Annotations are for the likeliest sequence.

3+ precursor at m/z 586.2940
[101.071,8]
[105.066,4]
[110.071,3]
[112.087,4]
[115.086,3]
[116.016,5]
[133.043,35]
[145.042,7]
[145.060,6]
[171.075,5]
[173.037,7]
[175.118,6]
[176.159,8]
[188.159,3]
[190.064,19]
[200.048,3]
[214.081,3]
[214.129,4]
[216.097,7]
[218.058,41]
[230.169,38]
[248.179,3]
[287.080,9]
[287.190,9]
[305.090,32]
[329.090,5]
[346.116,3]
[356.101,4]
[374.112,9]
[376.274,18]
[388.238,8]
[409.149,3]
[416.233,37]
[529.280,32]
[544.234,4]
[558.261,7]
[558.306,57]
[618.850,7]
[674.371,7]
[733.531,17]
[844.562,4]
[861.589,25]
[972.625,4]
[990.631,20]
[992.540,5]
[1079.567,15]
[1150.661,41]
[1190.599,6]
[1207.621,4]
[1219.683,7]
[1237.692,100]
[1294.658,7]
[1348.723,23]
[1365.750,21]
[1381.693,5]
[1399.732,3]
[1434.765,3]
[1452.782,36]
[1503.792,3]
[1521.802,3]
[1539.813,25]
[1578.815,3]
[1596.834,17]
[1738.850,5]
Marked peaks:
- 376.274: y1 +K(+229.16)
- 733.531: y2 +K(+229.16)
- 861.589: y3 +Q
- 990.631: y4 +E
- 1150.661: y5 +C(+57.02)
- 1237.692: y6 +S
- 1365.750: y7 +Q
- 1452.782: y8 +S
- 1539.813: y9 +S
- 1596.834: y10 +G
- 218.058: b2 +C(+57.02)G
- 305.090: b3 +S
- 844.562: y3-NH3
- 972.625: y4-H2O
- 1219.683: y6-H2O
- 1348.723: y7-NH3
- 674.371: y7-H2O²⁺
- 1434.765: y8-H2O
- 1521.802: y9-H2O
- 1578.815: y10-H2O
- 200.048: b2-H2O
- 287.080: b3-H2O
- 374.112: b4-H2O
- 133.043: a1
- 190.064: a2
- 145.060: int(GS)
- 216.097: int(SQ)
- 101.071: Imm-Q
- 230.169: whole tag
Possible sequences:
  C(+57.02)GSSQSC(+57.02)EQK(+229.16)K(+229.16) (prob. 99%)
Mods: carbamidomethylation on C1, carbamidomethylation on C7, a TMT 6/10/11-plex tag on K10 and a TMT 6/10/11-plex tag on K11
Monoisotopic mass: 1755.8649 Da
Explained intensity: 66%
From protein: Kazal-like domain-containing protein (NEMVEDRAFT_v1g205537, A7S1Y8)
Position in protein: 325-335
Measured neutral mass: 1755.860 Da
Order not fixed by the main ion series: none

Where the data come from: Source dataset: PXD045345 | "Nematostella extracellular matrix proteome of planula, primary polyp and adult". Origin (species): Nematostella vectensis. Recorded for this sample: material: decellularized mesoglea (extracellular matrix). Protease: trypsin. The measurements were made on Q Exactive.